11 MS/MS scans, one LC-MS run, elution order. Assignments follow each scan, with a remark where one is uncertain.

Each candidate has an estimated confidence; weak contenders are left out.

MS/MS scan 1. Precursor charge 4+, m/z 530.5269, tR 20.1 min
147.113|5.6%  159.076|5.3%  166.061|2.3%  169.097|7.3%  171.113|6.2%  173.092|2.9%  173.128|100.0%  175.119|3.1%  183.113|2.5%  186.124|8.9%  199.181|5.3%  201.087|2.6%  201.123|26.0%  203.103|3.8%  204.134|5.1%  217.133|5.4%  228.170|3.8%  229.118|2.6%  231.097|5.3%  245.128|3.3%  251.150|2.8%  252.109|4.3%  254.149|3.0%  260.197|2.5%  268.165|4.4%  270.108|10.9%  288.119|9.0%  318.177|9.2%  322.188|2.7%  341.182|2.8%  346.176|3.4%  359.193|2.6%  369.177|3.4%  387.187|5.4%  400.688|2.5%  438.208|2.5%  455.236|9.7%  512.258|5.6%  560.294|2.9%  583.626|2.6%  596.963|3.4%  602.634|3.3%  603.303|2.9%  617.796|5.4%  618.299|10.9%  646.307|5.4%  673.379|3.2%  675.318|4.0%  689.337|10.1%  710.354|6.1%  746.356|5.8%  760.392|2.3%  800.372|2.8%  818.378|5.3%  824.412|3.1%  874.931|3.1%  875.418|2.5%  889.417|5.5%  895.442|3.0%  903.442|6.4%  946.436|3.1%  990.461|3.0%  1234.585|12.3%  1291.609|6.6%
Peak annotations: 147.113 = y1 +K; 204.134 = y2 +G; 318.177 = y3 +N; 455.236 = y4 +H; 618.299 = y5 +Y; 689.337 = y6 +A; 818.378 = y7 +E; 889.417 = y8 +A; 990.461 = y9 +T; 1234.585 = y11 +PF; 617.796 = y11++; 710.354 = y12++ +K[Carbamidomethyl]; 824.412 = y14++ +EV; 874.931 = y15++ +T; 583.626 = y15+++; 903.442 = y16++ +G; 602.634 = y16+++; 201.123 = b2 +SL; 186.124 = y2-H2O; 438.208 = y4-NH3; 800.372 = y7-H2O; 400.688 = y7-H2O++; 183.113 = b2-H2O; 173.128 = a2; 159.076 = int(GT); 171.113 = int(IG); 173.092 = int(TA); 201.087 = int(AE); 203.103 = int(TE-CO); 217.133 = int(PF-CO); 229.118 = int(EV); 231.097 = int(TE); 245.128 = int(PF); 252.109 = int(HN); 270.108 = int(GTE-H2O); 288.119 = int(GTE); 346.176 = int(PFT); 387.187 = int(GTEV)
Assignment: SLIGTEVK[Carbamidomethyl]PFTAEAYHNGK
Estimated confidence: moderate

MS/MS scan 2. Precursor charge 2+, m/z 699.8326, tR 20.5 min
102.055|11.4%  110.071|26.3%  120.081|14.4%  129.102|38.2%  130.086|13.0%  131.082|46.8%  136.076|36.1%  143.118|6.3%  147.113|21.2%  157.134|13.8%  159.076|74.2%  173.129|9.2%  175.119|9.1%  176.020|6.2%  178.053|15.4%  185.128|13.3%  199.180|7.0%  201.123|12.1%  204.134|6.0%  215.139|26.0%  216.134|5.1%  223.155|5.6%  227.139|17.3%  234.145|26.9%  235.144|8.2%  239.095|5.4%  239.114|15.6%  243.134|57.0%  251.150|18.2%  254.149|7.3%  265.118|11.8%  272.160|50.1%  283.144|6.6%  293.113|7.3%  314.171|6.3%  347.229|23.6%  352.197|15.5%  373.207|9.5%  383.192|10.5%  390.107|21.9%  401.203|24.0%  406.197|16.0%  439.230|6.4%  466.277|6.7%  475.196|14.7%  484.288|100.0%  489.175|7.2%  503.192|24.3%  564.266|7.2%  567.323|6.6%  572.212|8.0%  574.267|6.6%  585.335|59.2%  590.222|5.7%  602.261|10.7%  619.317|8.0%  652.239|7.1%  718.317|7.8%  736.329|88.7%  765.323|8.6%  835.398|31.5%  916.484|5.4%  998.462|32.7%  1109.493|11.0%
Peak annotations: 147.113 = y1 +K; 234.145 = y2 +S; 347.229 = y3 +L; 484.288 = y4 +H; 585.335 = y5 +T; 736.329 = y6 +C[Trioxidation]; 835.398 = y7 +V; 998.462 = y8 +Y; 159.076 = b2 +SA; 272.160 = b3 +L; 401.203 = b4 +E; 564.266 = b5 +Y; 129.102 = y1-H2O; 130.086 = y1-NH3; 216.134 = y2-H2O; 466.277 = y4-H2O; 567.323 = y5-H2O; 718.317 = y6-H2O; 1109.493 = y9-H2O; 254.149 = b3-H2O; 383.192 = b4-H2O; 131.082 = a2; 373.207 = a4; 157.134 = int(AL-CO); 173.129 = int(LS-CO); 185.128 = int(AL); 201.123 = int(LS); 215.139 = int(LE-CO); 223.155 = int(HL-CO); 239.114 = int(TH); 243.134 = int(LE); 251.150 = int(HL); 265.118 = int(EY-CO); 293.113 = int(EY); 314.171 = int(ALE); 352.197 = int(THL); 390.107 = int(C[Trioxidation]TH); 406.197 = int(LEY); 439.230 = int(THLS); 489.175 = int(VC[Trioxidation]TH); 503.192 = int(C[Trioxidation]THL); 102.055 = Imm-E; 110.071 = Imm-H; 136.076 = Imm-Y
Assignment: SALEYVC[Trioxidation]THLSK
Estimated confidence: high
Source protein: Arginine biosynthesis bifunctional protein ArgJ (argJ, A3DBJ3)
Stretches of unproven order: S1-A2

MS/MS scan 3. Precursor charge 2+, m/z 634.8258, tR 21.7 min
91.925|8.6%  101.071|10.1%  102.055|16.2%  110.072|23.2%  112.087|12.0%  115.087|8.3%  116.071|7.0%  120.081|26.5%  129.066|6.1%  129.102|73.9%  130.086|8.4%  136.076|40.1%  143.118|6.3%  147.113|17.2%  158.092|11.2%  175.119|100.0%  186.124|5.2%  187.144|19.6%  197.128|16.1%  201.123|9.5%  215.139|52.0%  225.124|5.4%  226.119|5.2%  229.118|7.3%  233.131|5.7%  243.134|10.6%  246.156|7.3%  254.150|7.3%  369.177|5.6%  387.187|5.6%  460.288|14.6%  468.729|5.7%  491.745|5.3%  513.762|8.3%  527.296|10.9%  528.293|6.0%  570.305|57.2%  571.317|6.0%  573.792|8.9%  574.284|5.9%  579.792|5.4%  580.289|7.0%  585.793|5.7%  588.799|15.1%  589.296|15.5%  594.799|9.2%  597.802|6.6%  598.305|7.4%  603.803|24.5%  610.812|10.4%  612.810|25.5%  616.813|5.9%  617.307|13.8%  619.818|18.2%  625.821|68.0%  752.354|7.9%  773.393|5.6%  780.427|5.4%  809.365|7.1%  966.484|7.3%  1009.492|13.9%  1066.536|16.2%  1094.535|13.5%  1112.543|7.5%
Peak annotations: 175.119 = y1 +R; 246.156 = y2 +A; 460.288 = y4 +TL; 513.762 = y10++; 570.305 = y11++ +I; 243.134 = b2 +EI; 387.187 = b4 +SG; 809.365 = b8; 1094.535 = b11 +TLA; 158.092 = y1-NH3; 752.354 = y7-NH3; 1009.492 = y10-NH3; 225.124 = b2-H2O; 369.177 = b4-H2O; 102.055 = a1; 215.139 = a2; 1066.536 = a11; 625.821 = parent-H2O++; 201.123 = int(IS); 112.087 = Imm-R-NH3
Assignment: EISGISAETLAR, carrying a sodium ion in place of a proton (+21.982 Da) at an undetermined site
Estimated confidence: high
Source protein: Cupin 2 conserved barrel domain protein (Cthe_0552, A3DCV9)

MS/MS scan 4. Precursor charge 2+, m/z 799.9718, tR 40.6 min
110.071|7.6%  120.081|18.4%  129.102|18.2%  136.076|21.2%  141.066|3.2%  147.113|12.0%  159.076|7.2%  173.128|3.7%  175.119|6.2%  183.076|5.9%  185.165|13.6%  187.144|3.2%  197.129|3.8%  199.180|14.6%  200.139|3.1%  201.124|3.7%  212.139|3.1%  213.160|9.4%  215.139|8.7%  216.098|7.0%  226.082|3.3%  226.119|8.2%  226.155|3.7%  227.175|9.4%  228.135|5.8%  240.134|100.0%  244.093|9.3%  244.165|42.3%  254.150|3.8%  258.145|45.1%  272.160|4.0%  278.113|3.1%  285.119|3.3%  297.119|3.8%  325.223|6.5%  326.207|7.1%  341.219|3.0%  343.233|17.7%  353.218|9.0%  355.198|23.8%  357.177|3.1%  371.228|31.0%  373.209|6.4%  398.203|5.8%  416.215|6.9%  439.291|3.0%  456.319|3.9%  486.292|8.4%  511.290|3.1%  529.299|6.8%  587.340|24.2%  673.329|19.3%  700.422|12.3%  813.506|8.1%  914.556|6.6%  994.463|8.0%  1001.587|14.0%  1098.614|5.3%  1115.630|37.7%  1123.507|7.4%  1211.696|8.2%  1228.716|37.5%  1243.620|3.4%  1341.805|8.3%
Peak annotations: 147.113 = y1 +K; 244.165 = y2 +P; 373.209 = y3 +E; 486.292 = y4 +L; 587.340 = y5 +T; 700.422 = y6 +I; 813.506 = y7 +L; 914.556 = y8 +T; 1001.587 = y9 +S; 1115.630 = y10 +N; 1228.716 = y11 +L; 1341.805 = y12 +I; 159.076 = b2 +GT; 258.145 = b3 +V; 371.228 = b4 +I; 129.102 = y1-H2O; 226.155 = y2-H2O; 355.198 = y3-H2O; 1098.614 = y10-NH3; 1211.696 = y11-NH3; 141.066 = b2-H2O; 240.134 = b3-H2O; 353.218 = b4-H2O; 343.233 = a4; 173.128 = int(TV-CO); 185.165 = int(VI-CO); 187.144 = int(TL-CO); 197.129 = int(TL-H2O); 199.180 = int(IL-CO); 200.139 = int(LN-CO); 201.124 = int(TV); 213.160 = int(VI); 215.139 = int(TL); 227.175 = int(IL); 228.135 = int(LN); 341.219 = int(ILN); 416.215 = int(LNST)
Assignment: GTVILNSTLITLEPK
Estimated confidence: very high
Source protein: Ketoisovalerate oxidoreductase subunit VorA (VOR) (2-oxoisovalerate oxidoreductase alpha chain) (2-oxoisovalerateferredoxin reductase subunit alpha) (COPRO5265_0787, B5Y8N7)
Peptide ends: one end was not made by the enzyme
Stretches of unproven order: G1-T2

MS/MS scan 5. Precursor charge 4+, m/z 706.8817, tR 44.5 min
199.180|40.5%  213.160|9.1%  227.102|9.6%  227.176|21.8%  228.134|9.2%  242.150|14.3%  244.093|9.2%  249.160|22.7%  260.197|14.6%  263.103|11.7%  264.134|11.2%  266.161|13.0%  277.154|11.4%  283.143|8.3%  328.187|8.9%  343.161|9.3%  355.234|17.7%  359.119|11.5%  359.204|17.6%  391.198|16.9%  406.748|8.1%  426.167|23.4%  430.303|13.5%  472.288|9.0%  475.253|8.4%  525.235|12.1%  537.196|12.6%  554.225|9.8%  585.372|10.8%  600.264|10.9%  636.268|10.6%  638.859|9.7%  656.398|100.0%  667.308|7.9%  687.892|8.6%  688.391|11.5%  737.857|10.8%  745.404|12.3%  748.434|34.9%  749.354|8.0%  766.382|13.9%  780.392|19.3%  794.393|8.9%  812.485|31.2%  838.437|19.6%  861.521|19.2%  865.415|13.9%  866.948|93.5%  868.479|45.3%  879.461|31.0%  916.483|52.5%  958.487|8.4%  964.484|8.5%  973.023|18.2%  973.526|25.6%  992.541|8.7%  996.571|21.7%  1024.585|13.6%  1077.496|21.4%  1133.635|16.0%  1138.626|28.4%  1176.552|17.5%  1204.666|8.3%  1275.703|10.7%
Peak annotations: 260.197 = y2 +LK; 430.303 = y4 +GL; 656.398 = y6 +PE; 868.479 = y8 +PD; 996.571 = y9 +K; 1133.635 = y10 +H; 1204.666 = y11 +A; 1275.703 = y12 +A; 687.892 = y13++ +V; 745.404 = y14++ +D; 838.437 = y16++ +GE; 866.948 = y17++ +G; 916.483 = y18++ +V; 973.023 = y19++ +I; 227.176 = b2 +LL; 355.234 = b3 +Q; 780.392 = b6 +YFD; 879.461 = b7 +V; 992.541 = b8 +I; 199.180 = a2; 213.160 = int(VI); 227.102 = int(PE); 242.150 = int(LQ); 244.093 = int(GGE); 263.103 = int(FD); 266.161 = int(HK); 328.187 = int(DVI); 343.161 = int(VGGE); 359.119 = int(GGED); 426.167 = int(YFD); 475.253 = int(FDVI); 525.235 = int(YFDV); 554.225 = int(QYFD); 688.391 = y13++ M+1; 973.526 = y19++ M+1
Assignment: LLQYFDVIVGGEDVAAHKPDPEGLLK via the M+1 peak
Estimated confidence: very high
Source protein: HAD-superfamily hydrolase, subfamily IA, variant 1 (Cthe_0261, A3DC21)
Stretches of unproven order: Y4-D6, G11-E12, P19-D20, P21-E22, G23-L24, L25-K26

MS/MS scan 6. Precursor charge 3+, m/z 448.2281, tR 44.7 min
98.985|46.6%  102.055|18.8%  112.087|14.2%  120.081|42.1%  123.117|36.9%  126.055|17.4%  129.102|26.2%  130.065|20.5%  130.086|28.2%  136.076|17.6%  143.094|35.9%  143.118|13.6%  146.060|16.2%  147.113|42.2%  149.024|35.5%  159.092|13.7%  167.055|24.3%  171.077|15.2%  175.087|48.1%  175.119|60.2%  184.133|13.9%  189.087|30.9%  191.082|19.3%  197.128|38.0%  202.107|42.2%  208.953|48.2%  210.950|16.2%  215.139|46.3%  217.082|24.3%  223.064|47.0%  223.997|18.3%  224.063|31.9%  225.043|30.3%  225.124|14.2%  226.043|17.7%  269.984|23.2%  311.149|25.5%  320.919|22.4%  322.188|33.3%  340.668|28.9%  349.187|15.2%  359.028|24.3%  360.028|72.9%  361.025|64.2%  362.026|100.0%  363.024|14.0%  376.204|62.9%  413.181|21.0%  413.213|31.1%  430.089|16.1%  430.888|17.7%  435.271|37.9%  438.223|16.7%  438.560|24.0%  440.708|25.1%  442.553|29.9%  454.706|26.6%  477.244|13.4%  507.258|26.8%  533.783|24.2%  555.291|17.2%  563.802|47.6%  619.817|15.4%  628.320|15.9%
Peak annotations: 175.119 = y1 +R; 322.188 = y2 +F; 435.271 = y3 +I; 507.258 = y8++; 563.802 = y9++ +I; 376.204 = y9+++; 628.320 = y10++ +E; 217.082 = b2 +SE; 555.291 = y9-NH3++; 189.087 = a2; 442.553 = parent-NH3+++; 102.055 = Imm-E; 112.087 = Imm-R-NH3; 120.081 = Imm-F
Assignment: SEIVQIAEIFR plus a calcium ion in place of two protons (+37.947 Da), site not determined
Estimated confidence: high
Source protein: Acetolactate synthase small subunit (Cthe_2517, A3DIE0)

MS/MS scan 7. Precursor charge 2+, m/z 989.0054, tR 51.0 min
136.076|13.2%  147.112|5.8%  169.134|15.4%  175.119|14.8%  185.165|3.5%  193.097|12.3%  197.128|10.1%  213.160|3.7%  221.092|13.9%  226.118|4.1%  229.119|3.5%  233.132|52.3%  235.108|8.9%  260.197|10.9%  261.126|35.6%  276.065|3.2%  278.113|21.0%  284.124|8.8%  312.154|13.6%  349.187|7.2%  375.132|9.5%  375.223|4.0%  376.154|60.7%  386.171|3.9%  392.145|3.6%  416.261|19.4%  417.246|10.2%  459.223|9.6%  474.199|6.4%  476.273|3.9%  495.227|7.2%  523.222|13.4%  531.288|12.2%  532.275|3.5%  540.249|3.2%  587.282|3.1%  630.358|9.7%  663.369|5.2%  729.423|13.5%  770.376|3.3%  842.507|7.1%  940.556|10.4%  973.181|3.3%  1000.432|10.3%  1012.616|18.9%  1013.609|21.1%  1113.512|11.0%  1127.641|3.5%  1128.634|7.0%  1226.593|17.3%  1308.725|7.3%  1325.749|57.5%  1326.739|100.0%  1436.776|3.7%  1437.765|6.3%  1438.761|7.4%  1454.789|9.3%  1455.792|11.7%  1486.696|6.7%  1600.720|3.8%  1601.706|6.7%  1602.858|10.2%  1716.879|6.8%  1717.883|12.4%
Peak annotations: 175.119 = y1 +R; 416.261 = y3 +IQ; 531.288 = y4 +D; 630.358 = y5 +V; 729.423 = y6 +V; 842.507 = y7 +I; 1012.616 = y9 +GL; 1127.641 = y10 +D; 1325.749 = y12 +PT; 663.369 = y12++; 1454.789 = y13 +Q[Deamidated]; 1716.879 = y15 +DF; 261.126 = b2 +M[Oxidation]I; 376.154 = b3 +D; 523.222 = b4 +F; 1308.725 = y12-NH3; 1436.776 = y13-H2O; 1437.765 = y13-NH3; 197.128 = b2-CH4SO; 312.154 = b3-CH4SO; 459.223 = b4-CH4SO; 233.132 = a2; 495.227 = a4; 185.165 = int(IV-CO); 213.160 = int(IV); 229.119 = int(ID); 392.145 = int(DFQ[Deamidated]); 1438.761 = y13-NH3 M+1; 1455.792 = y13 M+1; 1717.883 = y15 M+1
Assignment: M[Oxidation]IDFQ[Deamidated]PTDGLIVVDIQR
Estimated confidence: high
Source protein: nicotinamidase (pncA, B5Y7K7)
Stretches of unproven order: M1-I2, P6-T7, G9-L10, I15-Q16

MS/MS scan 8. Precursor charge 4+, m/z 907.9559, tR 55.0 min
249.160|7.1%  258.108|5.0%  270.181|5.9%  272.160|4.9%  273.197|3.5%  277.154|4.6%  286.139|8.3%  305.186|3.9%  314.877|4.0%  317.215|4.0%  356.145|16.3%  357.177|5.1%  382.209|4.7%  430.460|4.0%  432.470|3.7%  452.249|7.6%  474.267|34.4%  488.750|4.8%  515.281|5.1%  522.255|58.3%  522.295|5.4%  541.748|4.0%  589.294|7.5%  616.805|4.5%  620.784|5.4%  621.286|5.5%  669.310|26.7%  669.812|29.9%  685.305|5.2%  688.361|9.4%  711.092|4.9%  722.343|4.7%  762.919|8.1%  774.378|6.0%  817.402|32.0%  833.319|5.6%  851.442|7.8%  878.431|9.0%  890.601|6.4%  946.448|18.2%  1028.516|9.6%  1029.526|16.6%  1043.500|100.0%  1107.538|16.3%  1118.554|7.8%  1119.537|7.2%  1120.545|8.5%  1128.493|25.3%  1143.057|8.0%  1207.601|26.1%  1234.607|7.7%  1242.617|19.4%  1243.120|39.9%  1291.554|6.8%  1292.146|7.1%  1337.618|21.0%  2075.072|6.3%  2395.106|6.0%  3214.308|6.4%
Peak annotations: 474.267 = y4; 589.294 = y5 +D; 688.361 = y6 +V; 817.402 = y7 +E; 946.448 = y8 +E; 1043.500 = y9 +P; 522.255 = y9++; 272.160 = b3 +SIA; 1028.516 = b19++; 1242.617 = b23++; 1292.146 = b24++ +V; 286.139 = int(DAV); 356.145 = int(PEE); 1243.120 = b23++ M+1
Assignment: SIAENDIIVHEGIIVAEHDIEDAVPEEVDGLER via the M+3 peak
Estimated confidence: high
Source protein: Methyltransferase (Cthe_1277, A3DEY0)
Stretches of unproven order: S1-A3, E4-D19, I20-A23, G30-R33

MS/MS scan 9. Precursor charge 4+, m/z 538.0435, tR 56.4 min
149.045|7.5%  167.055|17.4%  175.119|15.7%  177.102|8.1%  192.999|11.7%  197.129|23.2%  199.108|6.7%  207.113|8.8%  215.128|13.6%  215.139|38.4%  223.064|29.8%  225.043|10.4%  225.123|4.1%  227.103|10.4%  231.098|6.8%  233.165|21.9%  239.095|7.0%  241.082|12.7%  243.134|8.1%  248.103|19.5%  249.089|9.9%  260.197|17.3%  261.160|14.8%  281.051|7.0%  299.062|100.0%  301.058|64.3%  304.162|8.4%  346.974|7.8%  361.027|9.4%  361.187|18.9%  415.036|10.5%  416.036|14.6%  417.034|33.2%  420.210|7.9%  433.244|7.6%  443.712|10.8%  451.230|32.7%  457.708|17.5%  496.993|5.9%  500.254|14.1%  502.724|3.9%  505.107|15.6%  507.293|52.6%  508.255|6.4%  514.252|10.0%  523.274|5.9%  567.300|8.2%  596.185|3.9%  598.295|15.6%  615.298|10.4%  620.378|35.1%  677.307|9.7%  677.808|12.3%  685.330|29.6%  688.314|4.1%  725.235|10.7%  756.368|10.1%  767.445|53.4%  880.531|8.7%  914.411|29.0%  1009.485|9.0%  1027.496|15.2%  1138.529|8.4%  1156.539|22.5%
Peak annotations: 260.197 = y2 +LK; 507.293 = y4 +GW[Trp->Kynurenin]; 620.378 = y5 +L; 767.445 = y6 +F; 880.531 = y7 +I; 243.134 = b2 +EL; 1027.496 = b9; 514.252 = b9++; 1156.539 = b10 +E; 433.244 = y3-NH3; 225.123 = b2-H2O; 1009.485 = b9-H2O; 1138.529 = b10-H2O; 215.139 = a2; 361.187 = int(LGW[Trp->Kynurenin]); 508.255 = int(FLGW[Trp->Kynurenin])
Assignment: ELPESVKDEEIIFLGW[Trp->Kynurenin]LK
Estimated confidence: low

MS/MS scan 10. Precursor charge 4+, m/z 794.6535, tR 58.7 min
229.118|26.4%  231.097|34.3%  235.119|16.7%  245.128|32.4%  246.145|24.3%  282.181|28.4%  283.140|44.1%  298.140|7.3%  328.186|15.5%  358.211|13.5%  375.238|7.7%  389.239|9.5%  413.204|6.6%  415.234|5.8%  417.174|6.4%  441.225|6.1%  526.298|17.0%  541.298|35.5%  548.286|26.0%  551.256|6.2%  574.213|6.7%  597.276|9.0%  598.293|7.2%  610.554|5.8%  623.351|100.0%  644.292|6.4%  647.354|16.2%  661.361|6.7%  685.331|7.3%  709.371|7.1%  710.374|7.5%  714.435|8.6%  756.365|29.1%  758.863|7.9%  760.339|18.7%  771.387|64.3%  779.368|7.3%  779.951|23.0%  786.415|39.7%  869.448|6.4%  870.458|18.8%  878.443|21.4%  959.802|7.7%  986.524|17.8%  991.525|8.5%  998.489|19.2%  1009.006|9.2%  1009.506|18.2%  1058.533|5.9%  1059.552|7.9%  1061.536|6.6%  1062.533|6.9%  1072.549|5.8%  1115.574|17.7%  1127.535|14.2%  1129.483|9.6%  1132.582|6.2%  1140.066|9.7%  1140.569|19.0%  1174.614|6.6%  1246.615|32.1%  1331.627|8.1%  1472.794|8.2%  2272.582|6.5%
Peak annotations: 389.239 = y3 +LEK; 526.298 = y4 +H; 623.351 = y5 +P; 786.415 = y6 +Y; 986.524 = y8 +SI; 1115.574 = y9 +E; 1246.615 = y10 +M; 1472.794 = y12 +LI; 1009.006 = y17++; 1058.533 = y18++ +V; 1140.066 = y19++ +Y; 282.181 = b3-H2O; 878.443 = b8-H2O; 283.140 = int(PNA); 597.276 = int(PNAWQ); 760.339 = int(PNAWQY); 1009.506 = y17++ M+1; 1140.569 = y19++ M+1
Assignment: VTVPNAWQYVDDQ[Deamidated]GKLIMESIYPHLEK via the M+1 peak
Estimated confidence: high
Source protein: NADPH-dependent FMN reductase (Cthe_1473, A3DFH3)
Stretches of unproven order: V1-Q8, D11-K15, S20-I21, L25-K27

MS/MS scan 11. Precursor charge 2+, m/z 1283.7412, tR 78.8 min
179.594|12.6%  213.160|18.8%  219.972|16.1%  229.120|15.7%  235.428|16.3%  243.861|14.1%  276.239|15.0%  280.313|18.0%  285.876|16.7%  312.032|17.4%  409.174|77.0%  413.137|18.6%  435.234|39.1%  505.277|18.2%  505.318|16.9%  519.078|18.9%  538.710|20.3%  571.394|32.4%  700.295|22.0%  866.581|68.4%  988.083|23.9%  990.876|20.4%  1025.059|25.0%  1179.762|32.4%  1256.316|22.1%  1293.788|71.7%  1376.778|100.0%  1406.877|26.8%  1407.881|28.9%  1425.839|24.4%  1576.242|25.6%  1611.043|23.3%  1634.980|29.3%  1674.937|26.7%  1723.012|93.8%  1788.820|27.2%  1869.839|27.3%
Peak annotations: 571.394 = y5; 866.581 = y8 +PVV; 1179.762 = y11 +AEI; 1293.788 = y13 +GG; 1406.877 = y14 +L; 1634.980 = y16 +DI; 213.160 = b2 +VL; 1407.881 = y14 M+1
Assignment: VLQFQEVSDILGGAEIPVVGLLLR via the M+1 peak
Estimated confidence: high
Source protein: CheC, inhibitor of MCP methylation (Cthe_0492, A3DCQ1)
Stretches of unproven order: V1-L2, Q3-S8, D9-I10, A14-I16, P17-V19, G20-R24

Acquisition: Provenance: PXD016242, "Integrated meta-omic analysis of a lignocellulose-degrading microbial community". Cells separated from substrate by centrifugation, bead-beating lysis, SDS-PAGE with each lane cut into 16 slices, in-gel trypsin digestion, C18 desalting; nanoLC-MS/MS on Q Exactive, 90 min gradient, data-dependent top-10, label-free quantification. Sample conditions: organism: SEM1b microbial consortium (Ruminiclostridium thermocellum, Coprothermobacter proteolyticus, Methanothermobacter thermautotrophicus and others); material: cells from culture; medium: spruce cellulose medium; time: 13 h. Proteolytic enzyme: trypsin. Spectra were recorded on Q Exactive using HCD fragmentation.